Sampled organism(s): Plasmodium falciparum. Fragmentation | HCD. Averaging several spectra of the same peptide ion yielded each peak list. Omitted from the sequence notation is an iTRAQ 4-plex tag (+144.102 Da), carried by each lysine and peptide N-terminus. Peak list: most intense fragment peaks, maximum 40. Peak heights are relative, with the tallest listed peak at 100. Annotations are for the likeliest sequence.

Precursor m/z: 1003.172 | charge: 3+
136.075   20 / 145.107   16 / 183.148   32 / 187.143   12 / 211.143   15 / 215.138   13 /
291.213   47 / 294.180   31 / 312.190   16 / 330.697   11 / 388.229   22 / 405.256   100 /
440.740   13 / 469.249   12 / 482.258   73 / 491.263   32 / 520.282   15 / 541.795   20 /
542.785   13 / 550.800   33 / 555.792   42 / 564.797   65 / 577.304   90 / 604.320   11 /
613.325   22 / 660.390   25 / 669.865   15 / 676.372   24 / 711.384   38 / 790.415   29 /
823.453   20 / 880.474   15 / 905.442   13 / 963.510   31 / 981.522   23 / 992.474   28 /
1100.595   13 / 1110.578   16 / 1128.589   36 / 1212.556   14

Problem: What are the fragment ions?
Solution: y1 +K (291.21); y2 +N (405.26); y3 +D (520.28); y4 +G (577.30); y5 +V (676.37); y6 +N (790.42); y7 +D (905.44); y8 +S (992.47); y10 +GY (1212.56); b3 +KNE (660.39); b3²⁺ (330.70); b4 +Y (823.45); b5 +G (880.47); b5²⁺ (440.74); b6 +T (981.52); b6²⁺ (491.26); b7 +F (1128.59); b7²⁺ (564.80); b8²⁺ +P (613.33); b9²⁺ +I (669.87); y2-NH3 (388.23); b6-H2O (963.51); b6-H2O²⁺ (482.26); b7-H2O (1110.58); b7-H2O²⁺ (555.79); b8-H2O²⁺ (604.32); b10-H2O²⁺ (711.38); a7 (1100.60); int PI-CO (183.15); int IT-CO (187.14); int PI (211.14); int IT (215.14); int PIT-H2O (294.18); int PIT (312.19); imm. Y (136.08); tag ion (145.11)

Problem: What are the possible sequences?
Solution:
  KNEYGTFPITINEGYSDNVGDNK (99%)

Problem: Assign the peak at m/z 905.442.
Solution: At m/z 905.442 the ion is y7, which denotes the last 7 residues (DNVGDNK), charge 1+.

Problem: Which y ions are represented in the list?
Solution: y1, y2, y3, y4, y5, y6, y7, y8 and y10.

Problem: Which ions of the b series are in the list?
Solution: b3, b4, b5, b6, b7, b8 and b9.